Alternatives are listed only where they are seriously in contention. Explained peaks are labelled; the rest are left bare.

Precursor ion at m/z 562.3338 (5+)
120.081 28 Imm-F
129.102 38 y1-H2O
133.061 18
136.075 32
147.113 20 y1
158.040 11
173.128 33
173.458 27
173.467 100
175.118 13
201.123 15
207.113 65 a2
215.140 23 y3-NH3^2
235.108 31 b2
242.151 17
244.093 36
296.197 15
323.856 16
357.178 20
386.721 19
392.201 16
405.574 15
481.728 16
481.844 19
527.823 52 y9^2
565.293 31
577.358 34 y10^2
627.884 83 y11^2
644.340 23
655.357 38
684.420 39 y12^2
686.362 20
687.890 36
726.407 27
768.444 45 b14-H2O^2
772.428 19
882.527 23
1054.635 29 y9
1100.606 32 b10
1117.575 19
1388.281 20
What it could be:
- SFSPLKEPLTIQVLTVGNALRPK(+58.01)IK | 0.35
Observed mass: 2806.633 Da

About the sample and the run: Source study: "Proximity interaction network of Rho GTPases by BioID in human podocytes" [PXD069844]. The sample comes from Homo sapiens. Recorded for this sample: material: immortalized podocytes, streptavidin pulldown. The proteins were cleaved with trypsin. Instrument = Orbitrap Fusion.